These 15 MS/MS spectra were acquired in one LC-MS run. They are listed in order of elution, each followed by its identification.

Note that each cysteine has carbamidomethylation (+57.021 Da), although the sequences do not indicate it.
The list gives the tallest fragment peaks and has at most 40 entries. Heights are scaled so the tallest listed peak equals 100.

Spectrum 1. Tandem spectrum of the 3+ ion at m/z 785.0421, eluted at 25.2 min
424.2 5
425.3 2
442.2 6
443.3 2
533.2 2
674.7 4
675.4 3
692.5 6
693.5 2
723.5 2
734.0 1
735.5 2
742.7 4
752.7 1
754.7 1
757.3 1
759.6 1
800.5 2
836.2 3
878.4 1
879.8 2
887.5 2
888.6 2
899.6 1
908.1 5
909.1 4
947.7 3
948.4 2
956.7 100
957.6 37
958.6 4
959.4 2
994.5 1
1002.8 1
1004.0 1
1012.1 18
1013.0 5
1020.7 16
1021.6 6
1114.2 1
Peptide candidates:
#1 GAGKQPGSASEGRGPEAGPEAASER (confidence 90%)
Precursor mass error: -0.4 ppm | Share of listed intensity explained: 56% | Order taken from the database: G1-A2, G3-K4, G7-S8, A9-E11, G12-R25
What each peak is: 424.2: b5-H2O, 425.3: b5-H2O+i, 442.2: b5, 443.3: b5+i, 692.5: y14²⁺, 742.7: y23³⁺, 836.2: y17²⁺, 908.1: y19²⁺, 956.7: y20²⁺, 1020.7: y21²⁺

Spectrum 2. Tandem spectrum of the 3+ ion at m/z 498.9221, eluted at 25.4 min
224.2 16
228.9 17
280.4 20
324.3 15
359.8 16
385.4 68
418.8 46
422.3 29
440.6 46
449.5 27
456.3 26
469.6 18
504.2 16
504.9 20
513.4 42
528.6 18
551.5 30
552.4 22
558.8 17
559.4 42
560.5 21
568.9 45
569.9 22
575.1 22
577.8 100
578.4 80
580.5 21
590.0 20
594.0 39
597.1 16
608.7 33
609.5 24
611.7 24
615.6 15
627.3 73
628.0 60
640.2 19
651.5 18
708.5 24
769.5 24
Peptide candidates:
#1 QLVEQQPIHSCR (confidence 99%)
Precursor mass error: +2.4 ppm | Share of listed intensity explained: 45% | Order taken from the database: Q1-L2, P7-I8, S10-R12
What each peak is: 224.2: b2-H2O, 280.4: y4²⁺, 324.3: b3-NH3, 385.4: y6²⁺, 418.8: y10³⁺, 422.3: y3, 449.5: y7²⁺, 513.4: y8²⁺, 528.6: b9-H2O²⁺, 559.4: y4, 577.8: y9²⁺, 580.5: b5-H2O, 627.3: y10²⁺, 708.5: b6-H2O, 769.5: y6

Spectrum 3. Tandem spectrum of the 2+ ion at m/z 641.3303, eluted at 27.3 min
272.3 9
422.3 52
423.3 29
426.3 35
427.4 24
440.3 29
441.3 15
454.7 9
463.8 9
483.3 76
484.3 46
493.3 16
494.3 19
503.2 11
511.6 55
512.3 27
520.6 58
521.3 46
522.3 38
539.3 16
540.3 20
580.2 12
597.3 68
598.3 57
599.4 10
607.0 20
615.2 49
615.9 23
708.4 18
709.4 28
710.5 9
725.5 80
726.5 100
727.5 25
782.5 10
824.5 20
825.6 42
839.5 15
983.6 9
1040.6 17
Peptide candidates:
#1 ELGGTVQNGPGPR (confidence 99%)
Precursor mass error: -1.0 ppm | Share of listed intensity explained: 35% | Order taken from the database: E1-L2, G3-T5, P10-R13
What each peak is: 272.3: y2 or a3, 426.3: y4, 440.3: b5-H2O, 483.3: y5, 520.6: y11²⁺, 539.3: b6-H2O, 597.3: y6, 708.4: y7-NH3, 725.5: y7, 782.5: b8-NH3, 824.5: y8, 839.5: b9-NH3

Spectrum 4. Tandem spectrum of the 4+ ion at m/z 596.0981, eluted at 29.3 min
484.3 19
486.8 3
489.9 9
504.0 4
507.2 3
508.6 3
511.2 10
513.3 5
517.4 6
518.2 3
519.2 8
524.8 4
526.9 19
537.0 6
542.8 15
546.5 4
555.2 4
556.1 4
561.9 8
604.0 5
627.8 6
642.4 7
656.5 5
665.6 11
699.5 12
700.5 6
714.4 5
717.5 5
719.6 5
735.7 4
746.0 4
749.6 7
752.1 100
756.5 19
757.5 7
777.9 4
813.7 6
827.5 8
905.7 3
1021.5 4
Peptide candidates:
#1 KPVRPQVVEKPAPGAAGGSAPVLR (confidence 99%)
Precursor mass error: -2.9 ppm | Share of listed intensity explained: 62% | Order taken from the database: P2-A12, P13-A15, S19-A20, P21-R24
What each peak is: 484.3: y4, 526.9: y12²⁺, 542.8: b16³⁺, 642.4: y6, 665.6: b12²⁺, 699.5: y7, 700.5: y7+i, 752.1: y23³⁺, 756.5: y8, 757.5: y8+i, 813.7: b16²⁺, 827.5: y9

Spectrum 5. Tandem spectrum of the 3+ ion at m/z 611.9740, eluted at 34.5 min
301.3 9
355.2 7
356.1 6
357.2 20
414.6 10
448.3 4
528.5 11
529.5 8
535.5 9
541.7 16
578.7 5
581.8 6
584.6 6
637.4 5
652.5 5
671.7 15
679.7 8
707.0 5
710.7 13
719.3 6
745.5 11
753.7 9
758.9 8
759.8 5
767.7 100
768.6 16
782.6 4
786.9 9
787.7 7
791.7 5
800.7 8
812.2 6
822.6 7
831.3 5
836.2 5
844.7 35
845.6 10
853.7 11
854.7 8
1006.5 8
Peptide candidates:
#1 TEFDREIDRGSLNPGK (confidence 90%)
Precursor mass error: -0.8 ppm | Share of listed intensity explained: 49% | Order taken from the database: T1-E2, F3-D4, R5-D8, G10-S11, P14-G15
What each peak is: 301.3: y3, 414.6: y8²⁺, 448.3: y12³⁺, 528.5: y5, 535.5: y14³⁺, 581.8: b9²⁺, 671.7: y12²⁺, 710.7: b12²⁺, 767.7: b13²⁺, 844.7: b15²⁺, 1006.5: b8

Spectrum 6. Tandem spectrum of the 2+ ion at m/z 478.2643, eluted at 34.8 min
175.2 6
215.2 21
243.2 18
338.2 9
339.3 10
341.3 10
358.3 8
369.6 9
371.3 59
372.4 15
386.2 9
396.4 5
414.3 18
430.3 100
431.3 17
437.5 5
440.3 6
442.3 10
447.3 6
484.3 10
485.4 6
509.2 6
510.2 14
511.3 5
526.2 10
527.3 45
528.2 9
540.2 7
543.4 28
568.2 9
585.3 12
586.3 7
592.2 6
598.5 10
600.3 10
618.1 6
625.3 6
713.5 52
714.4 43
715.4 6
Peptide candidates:
#1 LEDNLPVR (confidence 99%)
Precursor mass error: +0.6 ppm | Share of listed intensity explained: 34% | Order taken from the database: L1-E2, P6-V7
What each peak is: 175.2: y1, 215.2: a2, 243.2: b2, 358.3: b3, 371.3: y3, 372.4: y3+i, 484.3: y4, 568.2: b5-NH3, 585.3: b5, 598.5: y5, 713.5: y6

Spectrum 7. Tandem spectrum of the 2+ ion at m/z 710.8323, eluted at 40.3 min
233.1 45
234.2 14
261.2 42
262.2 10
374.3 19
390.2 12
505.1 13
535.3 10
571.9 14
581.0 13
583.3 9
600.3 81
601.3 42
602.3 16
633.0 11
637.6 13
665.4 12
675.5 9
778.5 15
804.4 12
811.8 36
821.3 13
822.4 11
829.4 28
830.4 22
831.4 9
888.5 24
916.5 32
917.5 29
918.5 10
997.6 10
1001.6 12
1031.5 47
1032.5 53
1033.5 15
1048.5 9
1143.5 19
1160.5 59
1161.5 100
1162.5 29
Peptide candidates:
#1 FLEDSDNPELNK (confidence 99%)
Precursor mass error: -1.2 ppm | Share of listed intensity explained: 51% | Order taken from the database: F1-L2, D6-N7, P8-E9, L10-K12
What each peak is: 233.1: a2, 261.2: y2 or b2, 374.3: y3, 390.2: b3, 505.1: b4, 571.9: y10-H2O²⁺, 581.0: y10²⁺, 583.3: y5-NH3, 600.3: y5, 601.3: y5+i, 804.4: b7-NH3, 821.3: b7, 829.4: y7, 916.5: y8, 1031.5: y9, 1143.5: b10-NH3 or y10-NH3, 1160.5: y10

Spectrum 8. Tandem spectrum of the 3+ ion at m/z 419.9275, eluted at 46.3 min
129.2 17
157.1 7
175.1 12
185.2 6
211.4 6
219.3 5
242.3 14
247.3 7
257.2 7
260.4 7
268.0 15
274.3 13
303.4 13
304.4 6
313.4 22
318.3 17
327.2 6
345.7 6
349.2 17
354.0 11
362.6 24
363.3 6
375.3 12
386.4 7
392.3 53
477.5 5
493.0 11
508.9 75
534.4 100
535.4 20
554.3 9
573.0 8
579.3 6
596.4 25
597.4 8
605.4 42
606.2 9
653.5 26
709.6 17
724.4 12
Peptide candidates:
#1 LKPSQVALFVR (confidence 99%)
Precursor mass error: +0.1 ppm | Share of listed intensity explained: 63% | Order taken from the database: P3-Q5
What each peak is: 157.1: y1-H2O, 175.1: y1, 211.4: y3²⁺, 242.3: b2, 257.2: y2-NH3, 268.0: y4²⁺, 274.3: y2, 303.4: y5²⁺, 318.3: b6-H2O²⁺, 327.2: b6²⁺, 354.0: b7-H2O²⁺, 493.0: b9²⁺, 508.9: y9²⁺, 534.4: y4, 535.4: y4+i, 554.3: b5, 573.0: y10²⁺, 605.4: y5, 606.2: y5+i, 653.5: b6, 724.4: b7

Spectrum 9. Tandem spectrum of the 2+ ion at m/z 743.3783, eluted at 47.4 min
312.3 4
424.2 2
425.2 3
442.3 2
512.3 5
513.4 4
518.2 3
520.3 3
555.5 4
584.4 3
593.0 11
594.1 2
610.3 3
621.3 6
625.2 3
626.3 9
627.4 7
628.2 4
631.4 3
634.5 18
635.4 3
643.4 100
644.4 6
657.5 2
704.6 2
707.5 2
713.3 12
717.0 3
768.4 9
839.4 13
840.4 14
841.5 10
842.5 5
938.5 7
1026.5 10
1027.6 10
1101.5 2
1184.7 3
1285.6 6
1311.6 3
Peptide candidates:
#1 SLTGTWDVNSLHR (confidence 99%)
Precursor mass error: +3.3 ppm | Share of listed intensity explained: 63% | Order taken from the database: S1-L2, G4-T5, D7-V8
What each peak is: 312.3: y2, 425.2: y3, 442.3: b5-H2O, 512.3: y4, 593.0: y10²⁺, 626.3: y5, 634.5: y11-H2O²⁺, 643.4: y11²⁺, 707.5: y6-H2O, 840.4: y7, 841.5: y7+i, 1026.5: y8, 1184.7: y10, 1285.6: y11, 1311.6: b12

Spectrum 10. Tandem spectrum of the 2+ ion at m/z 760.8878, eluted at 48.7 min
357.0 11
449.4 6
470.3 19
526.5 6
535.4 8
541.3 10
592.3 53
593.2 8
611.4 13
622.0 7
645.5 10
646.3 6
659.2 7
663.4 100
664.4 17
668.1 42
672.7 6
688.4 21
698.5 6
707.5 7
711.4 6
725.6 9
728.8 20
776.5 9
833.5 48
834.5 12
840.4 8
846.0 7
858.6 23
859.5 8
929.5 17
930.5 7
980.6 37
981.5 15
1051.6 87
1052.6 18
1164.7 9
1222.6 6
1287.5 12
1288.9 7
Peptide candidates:
#1 ADIGIAM(+15.99)GIAGSDVSK (confidence 99%)
Precursor mass error: +3.8 ppm | Share of listed intensity explained: 83% | Order taken from the database: S12-K16
What each peak is: 470.3: b5, 526.5: y11²⁺, 535.4: y5, 541.3: b6, 592.3: y6, 593.2: y6+i, 611.4: y13²⁺, 663.4: y7, 664.4: y7+i, 668.1: y14²⁺, 688.4: b7, 725.6: y15²⁺, 776.5: y8, 833.5: y9, 834.5: y9+i, 840.4: b9-H2O, 858.6: b9, 859.5: b9+i, 929.5: b10, 930.5: b10+i, 980.6: y10, 981.5: y10+i, 1051.6: y11, 1052.6: y11+i, 1164.7: y12

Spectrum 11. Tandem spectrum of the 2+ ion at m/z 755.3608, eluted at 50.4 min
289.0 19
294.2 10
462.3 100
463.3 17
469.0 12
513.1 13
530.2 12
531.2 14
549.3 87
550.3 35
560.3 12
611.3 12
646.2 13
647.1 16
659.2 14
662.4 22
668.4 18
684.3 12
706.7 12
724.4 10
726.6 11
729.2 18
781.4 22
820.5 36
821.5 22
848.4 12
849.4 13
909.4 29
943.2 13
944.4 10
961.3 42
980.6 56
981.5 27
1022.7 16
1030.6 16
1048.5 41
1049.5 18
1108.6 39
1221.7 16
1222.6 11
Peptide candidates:
#1 GCALQCASLSPAFK (confidence 99%)
Precursor mass error: -3.0 ppm | Share of listed intensity explained: 70% | Order taken from the database: G1-C2, A7-S8, P11-A12, F13-K14
What each peak is: 289.0: b3, 294.2: y2, 462.3: y4, 463.3: y4+i, 530.2: b5, 549.3: y5, 550.3: y5+i, 611.3: y11²⁺, 647.1: y12²⁺, 662.4: y6, 820.5: y8, 821.5: y8+i, 848.4: b8, 961.3: b9, 980.6: y9, 981.5: y9+i, 1048.5: b10, 1049.5: b10+i, 1108.6: y10, 1221.7: y11, 1222.6: y11+i

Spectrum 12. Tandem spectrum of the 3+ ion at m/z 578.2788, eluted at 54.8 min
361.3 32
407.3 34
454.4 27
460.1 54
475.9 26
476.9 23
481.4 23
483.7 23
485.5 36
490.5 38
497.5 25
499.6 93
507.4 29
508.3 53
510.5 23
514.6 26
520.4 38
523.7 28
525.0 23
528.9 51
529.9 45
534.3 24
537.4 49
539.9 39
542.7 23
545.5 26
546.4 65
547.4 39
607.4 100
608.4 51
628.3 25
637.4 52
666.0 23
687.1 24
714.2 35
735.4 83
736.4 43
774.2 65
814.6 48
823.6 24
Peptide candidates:
#1 DAM(+15.99)QHTQGLQFVWR (confidence 90%)
Precursor mass error: -0.3 ppm | Share of listed intensity explained: 38% | Order taken from the database: D1-A2, M3-L9, W13-R14
What each peak is: 361.3: y2, 460.1: y3, 499.6: b9²⁺, 607.4: y4, 608.4: y4+i, 637.4: b11²⁺, 687.1: b12²⁺, 735.4: y5, 736.4: y5+i, 774.2: y12²⁺

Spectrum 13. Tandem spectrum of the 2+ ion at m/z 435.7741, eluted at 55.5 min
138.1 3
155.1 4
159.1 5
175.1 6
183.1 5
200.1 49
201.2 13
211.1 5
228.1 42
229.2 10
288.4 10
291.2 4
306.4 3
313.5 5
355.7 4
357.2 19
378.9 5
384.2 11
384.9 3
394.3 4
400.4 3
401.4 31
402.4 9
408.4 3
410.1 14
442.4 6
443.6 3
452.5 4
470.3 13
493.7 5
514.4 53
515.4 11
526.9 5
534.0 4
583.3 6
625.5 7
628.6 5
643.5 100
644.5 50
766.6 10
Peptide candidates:
#1 NLEILLR (confidence 99%)
Precursor mass error: +0.2 ppm | Share of listed intensity explained: 75% | Order taken from the database: none
What each peak is: 175.1: y1, 200.1: a2, 211.1: b2-NH3, 228.1: b2, 288.4: y2, 357.2: b3, 378.9: y6²⁺, 401.4: y3, 402.4: y3+i, 470.3: b4, 514.4: y4, 515.4: y4+i, 583.3: b5, 625.5: y5-H2O, 643.5: y5, 644.5: y5+i

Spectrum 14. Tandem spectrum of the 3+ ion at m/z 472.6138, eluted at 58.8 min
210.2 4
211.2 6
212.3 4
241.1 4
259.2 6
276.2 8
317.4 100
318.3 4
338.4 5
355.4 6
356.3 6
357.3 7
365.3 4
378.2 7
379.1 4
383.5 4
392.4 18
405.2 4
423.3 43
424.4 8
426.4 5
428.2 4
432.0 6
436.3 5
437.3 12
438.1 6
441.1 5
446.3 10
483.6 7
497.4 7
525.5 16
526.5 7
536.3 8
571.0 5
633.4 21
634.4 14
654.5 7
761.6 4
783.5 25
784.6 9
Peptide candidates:
#1 KLLGIEEPLFTR (confidence 99%)
Precursor mass error: +0.8 ppm | Share of listed intensity explained: 72% | Order taken from the database: K1-L3, G4-I5, T11-R12
What each peak is: 259.2: y2-NH3, 276.2: y2, 317.4: y5²⁺, 355.4: b3, 392.4: b7²⁺, 423.3: y3, 424.4: y3+i, 437.3: y7-H2O²⁺, 446.3: y7²⁺, 525.5: b5, 526.5: b5+i, 536.3: y4, 571.0: b10²⁺, 633.4: y5, 654.5: b6, 783.5: b7, 784.6: b7+i

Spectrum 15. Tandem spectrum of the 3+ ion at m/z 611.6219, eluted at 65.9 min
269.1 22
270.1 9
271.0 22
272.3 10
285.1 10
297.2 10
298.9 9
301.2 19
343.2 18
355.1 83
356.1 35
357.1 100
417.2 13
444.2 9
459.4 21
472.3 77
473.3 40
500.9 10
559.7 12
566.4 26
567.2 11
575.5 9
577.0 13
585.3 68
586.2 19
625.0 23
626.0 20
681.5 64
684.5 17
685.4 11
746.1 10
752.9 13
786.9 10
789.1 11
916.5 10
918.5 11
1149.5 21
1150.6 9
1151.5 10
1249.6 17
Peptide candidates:
#1 AGDSPECTVTMVLEAPR (confidence 90%)
Precursor mass error: -0.3 ppm | Share of listed intensity explained: 44% | Order taken from the database: A1-V9, T10-M11, P16-R17
What each peak is: 272.3: y2, 343.2: y3, 459.4: b9²⁺, 472.3: y4, 500.9: b10-H2O²⁺, 566.4: b11-H2O²⁺, 575.5: b11²⁺, 585.3: y5, 586.2: y5+i, 625.0: b12²⁺, 681.5: b13²⁺, 684.5: y6, 746.1: b14²⁺, 916.5: y8, 1149.5: b11, 1150.6: b11+i

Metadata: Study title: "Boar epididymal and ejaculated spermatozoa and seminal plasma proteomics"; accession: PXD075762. Organism of origin: Sus scrofa domesticus. Conditions of this sample: strain: Pietrain; material: ejaculated spermatozoa; health: mature fertile; fraction: gel band 3; extract: SDS extraction, SDS-PAGE in-gel tryptic digest. Cleaved with trypsin. Acquisition details: instrument LTQ Orbitrap Velos, fragmentation CID. Fragment tolerance: 0.5 m/z.